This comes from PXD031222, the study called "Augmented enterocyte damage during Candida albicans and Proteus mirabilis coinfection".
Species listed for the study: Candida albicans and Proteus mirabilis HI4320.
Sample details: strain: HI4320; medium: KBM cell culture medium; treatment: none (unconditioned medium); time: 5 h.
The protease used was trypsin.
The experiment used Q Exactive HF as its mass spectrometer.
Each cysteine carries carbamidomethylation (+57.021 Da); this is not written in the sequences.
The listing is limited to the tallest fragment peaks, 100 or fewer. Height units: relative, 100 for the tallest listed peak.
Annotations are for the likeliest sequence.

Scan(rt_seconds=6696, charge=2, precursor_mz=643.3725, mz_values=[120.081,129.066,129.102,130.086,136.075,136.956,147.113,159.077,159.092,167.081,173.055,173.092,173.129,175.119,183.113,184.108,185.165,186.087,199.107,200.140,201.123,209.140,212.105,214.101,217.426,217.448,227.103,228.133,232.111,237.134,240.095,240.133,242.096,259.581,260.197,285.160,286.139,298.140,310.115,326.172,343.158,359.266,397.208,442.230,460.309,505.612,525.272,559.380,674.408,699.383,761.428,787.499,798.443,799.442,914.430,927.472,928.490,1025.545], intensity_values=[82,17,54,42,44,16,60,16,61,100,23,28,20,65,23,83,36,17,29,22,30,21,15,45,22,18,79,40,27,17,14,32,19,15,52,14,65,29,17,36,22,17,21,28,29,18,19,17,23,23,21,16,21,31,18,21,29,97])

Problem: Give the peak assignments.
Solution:
y1 +K 147.113
y2 +I 260.197
y3 +V 359.266
y4 +T 460.309
y5 +V 559.380
y6 +D 674.408
y7 +I 787.499
b2 +GD 173.055
b3 +I 286.139
b9 927.472
y1-H2O 129.102
y1-NH3 130.086

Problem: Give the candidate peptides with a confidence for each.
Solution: GDIVNIDVTVIK
How sure: very high, 99%
Not ruled out: none in contention

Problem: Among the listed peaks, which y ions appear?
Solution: y1, y2, y3, y4, y5, y6 and y7.

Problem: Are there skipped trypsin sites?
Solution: Missed sites: 0.

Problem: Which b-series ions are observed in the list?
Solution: b2, b3 and b9.